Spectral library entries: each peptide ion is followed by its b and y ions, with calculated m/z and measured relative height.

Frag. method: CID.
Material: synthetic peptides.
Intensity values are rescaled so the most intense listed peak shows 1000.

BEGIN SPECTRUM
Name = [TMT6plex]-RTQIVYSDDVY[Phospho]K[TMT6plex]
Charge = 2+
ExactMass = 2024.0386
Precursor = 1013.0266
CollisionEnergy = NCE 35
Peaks
376.276;460 <y1>
386.271;80 <b1>
487.319;50 <b2>
518.234;10 <y6²⁺>
539.316;60 <b7²⁺>
599.765;40 <y7²⁺>
615.378;100 <b3>
619.305;180 <y2>
654.343;40 <b9²⁺>
703.878;30 <b10²⁺>
705.841;20 <y9²⁺>
718.374;630 <y3>
728.462;140 <b4>
769.871;50 <y10²⁺>
820.395;10 <y11²⁺>
825.392;20 <b11²⁺>
827.530;280 <b5>
833.401;820 <y4>
948.428;280 <y5>
990.593;510 <b6>
1035.460;160 <y6>
1077.625;70 <b7>
1192.652;1000 <b8>
1198.523;210 <y7>
1297.591;170 <y8>
1307.679;740 <b9>
1406.748;90 <b10>
1410.676;80 <y9>
1538.734;20 <y10>
1639.782;100 <y11>
1649.777;80 <b11>
END SPECTRUM

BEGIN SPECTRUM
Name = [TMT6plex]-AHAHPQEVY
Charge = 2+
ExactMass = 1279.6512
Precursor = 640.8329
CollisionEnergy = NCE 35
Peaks
301.207;20 <b1>
323.685;20 <b4²⁺>
410.192;10 <y3>
422.203;20 <y7²⁺>
436.240;70 <b6²⁺>
438.266;60 <b2>
500.762;350 <b7²⁺>
509.303;170 <b3>
550.296;1000 <b8²⁺>
635.304;40 <y5>
646.362;150 <b4>
772.362;30 <y6>
871.474;10 <b6>
END SPECTRUM

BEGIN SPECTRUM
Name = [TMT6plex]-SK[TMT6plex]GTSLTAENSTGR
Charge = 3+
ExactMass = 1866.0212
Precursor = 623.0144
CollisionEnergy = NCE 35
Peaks
232.140;26 <y2>
317.202;51 <b1>
333.188;26 <y3>
337.734;77 <b2²⁺>
366.244;103 <b3²⁺>
416.768;282 <b4²⁺>
420.220;103 <y4>
460.284;487 <b5²⁺>
516.826;385 <b6²⁺>
518.257;51 <y10²⁺>
534.263;564 <y5>
567.350;718 <b7²⁺>
568.781;103 <y11²⁺>
597.291;103 <y12²⁺>
602.869;769 <b8²⁺>
663.306;205 <y6>
667.390;1000 <b9²⁺>
724.411;667 <b10²⁺>
731.482;26 <b3>
734.343;333 <y7>
767.927;179 <b11²⁺>
775.920;256 <y13²⁺>
818.451;154 <b12²⁺>
832.529;103 <b4>
835.390;539 <y8>
846.962;461 <b13²⁺>
948.474;128 <y9>
1032.645;51 <b6>
1035.506;154 <y10>
1193.576;51 <y12>
END SPECTRUM

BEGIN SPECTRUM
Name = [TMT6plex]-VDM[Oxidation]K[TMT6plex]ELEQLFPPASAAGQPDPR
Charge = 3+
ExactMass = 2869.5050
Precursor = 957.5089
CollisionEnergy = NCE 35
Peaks
272.172;108 <y2>
444.266;60 <b2>
484.251;24 <y4>
539.304;24 <b5²⁺>
582.294;169 <y12²⁺>
595.846;12 <b6²⁺>
655.828;12 <y13²⁺>
660.368;84 <b7²⁺>
669.331;24 <y6>
724.397;157 <b8²⁺>
740.369;24 <y7>
780.939;410 <b9²⁺>
811.406;24 <y8>
840.921;108 <y16²⁺>
854.473;1000 <b10²⁺>
898.438;48 <y9>
903.000;145 <b11²⁺>
948.559;24 <b4>
969.475;24 <y10>
987.045;36 <b13²⁺>
1030.561;24 <b14²⁺>
1066.528;120 <y11>
1077.601;12 <b5>
1101.598;48 <b16²⁺>
1130.108;24 <b17²⁺>
1163.580;807 <y12>
1190.686;24 <b6>
1194.138;217 <b18²⁺>
1214.131;60 <y20²⁺>
1271.644;12 <y21²⁺>
1300.177;590 <b20²⁺>
1310.649;169 <y13>
1319.728;24 <b7>
1423.733;36 <y14>
1447.787;12 <b8>
1551.791;12 <y15>
1560.871;48 <b9>
1707.939;325 <b10>
END SPECTRUM

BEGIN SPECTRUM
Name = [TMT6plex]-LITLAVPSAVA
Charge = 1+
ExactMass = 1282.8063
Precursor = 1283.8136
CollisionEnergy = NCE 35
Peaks
456.338;30 <b2>
557.386;50 <b3>
670.470;150 <b4>
741.507;490 <b5>
828.483;10 <y9>
840.576;1000 <b6>
937.628;10 <b7>
941.567;20 <y10>
1024.660;40 <b8>
1095.698;90 <b9>
1194.766;250 <b10>
END SPECTRUM

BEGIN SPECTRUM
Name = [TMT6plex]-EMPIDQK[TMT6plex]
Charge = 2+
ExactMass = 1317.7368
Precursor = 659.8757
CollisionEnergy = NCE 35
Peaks
359.213;320 <b1>
376.276;250 <y1>
415.253;30 <y5²⁺>
480.773;30 <y6²⁺>
490.253;400 <b2>
504.334;800 <y2>
587.306;150 <b3>
619.361;190 <y3>
700.390;50 <b4>
732.445;40 <y4>
815.417;1000 <b5>
829.498;570 <y5>
943.476;120 <b6>
960.539;250 <y6>
END SPECTRUM

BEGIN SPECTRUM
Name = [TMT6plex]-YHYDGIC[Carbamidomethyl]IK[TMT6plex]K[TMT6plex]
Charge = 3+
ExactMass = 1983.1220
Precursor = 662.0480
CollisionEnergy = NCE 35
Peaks
367.270;20 <y2²⁺>
376.276;80 <y1>
393.234;140 <b1>
404.695;20 <b4²⁺>
423.812;50 <y3²⁺>
433.206;50 <b5²⁺>
489.748;30 <b6²⁺>
503.828;170 <y4²⁺>
530.292;110 <b2>
560.370;10 <y5²⁺>
569.763;30 <b7²⁺>
588.881;1000 <y6²⁺>
626.305;200 <b8²⁺>
646.394;150 <y7²⁺>
693.356;40 <b3>
727.926;220 <y8²⁺>
733.534;60 <y2>
796.455;410 <y9²⁺>
804.934;120 <b9²⁺>
808.383;590 <b4>
846.618;30 <y3>
865.404;20 <b5>
978.488;60 <b6>
1006.648;50 <y4>
1176.754;40 <y6>
1251.603;10 <b8>
1291.781;10 <y7>
END SPECTRUM

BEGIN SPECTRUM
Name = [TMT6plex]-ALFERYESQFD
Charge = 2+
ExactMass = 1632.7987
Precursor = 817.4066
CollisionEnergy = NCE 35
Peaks
281.113;23 <y2>
301.207;372 <b1>
414.291;116 <b2>
423.755;93 <b5²⁺>
505.287;23 <b6²⁺>
561.360;140 <b3>
569.808;326 <b7²⁺>
613.324;47 <b8²⁺>
625.246;47 <y5>
667.307;47 <y10²⁺>
677.354;1000 <b9²⁺>
690.402;256 <b4>
750.888;814 <b10²⁺>
788.310;47 <y6>
846.503;47 <b5>
944.411;186 <y7>
1009.567;23 <b6>
1073.453;93 <y8>
1138.609;70 <b7>
1220.522;116 <y9>
1225.641;47 <b8>
1333.606;116 <y10>
1353.700;70 <b9>
END SPECTRUM

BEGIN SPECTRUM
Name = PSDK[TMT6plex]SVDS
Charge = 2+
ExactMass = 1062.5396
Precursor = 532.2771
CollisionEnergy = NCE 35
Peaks
185.092;20 <b2>
221.077;30 <y2>
300.119;90 <b3>
320.145;40 <y3>
329.192;420 <b4²⁺>
372.708;80 <b5²⁺>
407.177;30 <y4>
422.242;380 <b6²⁺>
440.235;20 <y6²⁺>
479.756;1000 <b7²⁺>
483.751;240 <y7²⁺>
657.377;120 <b4>
744.409;60 <b5>
764.435;80 <y5>
843.477;70 <b6>
879.462;70 <y6>
966.494;70 <y7>
END SPECTRUM

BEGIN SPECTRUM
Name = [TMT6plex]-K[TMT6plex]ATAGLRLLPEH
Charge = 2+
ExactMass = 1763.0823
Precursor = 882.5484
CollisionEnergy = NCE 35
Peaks
382.172;60 <y3>
382.724;30 <y6²⁺>
495.256;20 <y4>
500.831;10 <b6²⁺>
578.882;60 <b7²⁺>
587.428;110 <b1>
608.340;20 <y5>
635.424;80 <b8²⁺>
658.465;60 <b2>
691.966;290 <b9²⁺>
740.492;60 <b10²⁺>
759.513;60 <b3>
764.441;30 <y6>
805.014;1000 <b11²⁺>
830.550;70 <b4>
934.547;30 <y8>
1000.656;30 <b6>
1005.584;40 <y9>
1106.632;50 <y10>
1156.757;30 <b7>
1177.669;130 <y11>
1269.841;20 <b8>
1382.925;130 <b9>
1609.020;110 <b11>
END SPECTRUM

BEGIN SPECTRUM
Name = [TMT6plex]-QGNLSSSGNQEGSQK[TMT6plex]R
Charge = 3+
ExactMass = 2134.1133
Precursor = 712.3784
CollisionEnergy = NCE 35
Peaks
266.692;30 <y2²⁺>
330.721;10 <y3²⁺>
358.229;50 <b1>
402.748;170 <y5²⁺>
415.250;50 <b2>
467.269;20 <y6²⁺>
529.293;90 <b3>
531.299;40 <y7²⁺>
532.377;10 <y2>
588.320;50 <y8²⁺>
616.831;80 <y9²⁺>
642.377;130 <b4>
660.435;60 <y3>
703.863;1000 <y11²⁺>
729.409;100 <b5>
747.467;130 <y4>
804.489;150 <y5>
816.441;50 <b6>
860.942;40 <y14²⁺>
889.453;280 <y15²⁺>
903.473;50 <b7>
933.531;40 <y6>
960.495;40 <b8>
981.008;510 <b15²⁺>
1061.590;20 <y7>
1074.538;40 <b9>
1175.633;10 <y8>
1202.596;20 <b10>
1319.687;10 <y10>
1331.639;70 <b11>
1406.719;30 <y11>
1475.692;10 <b13>
1493.751;20 <y12>
END SPECTRUM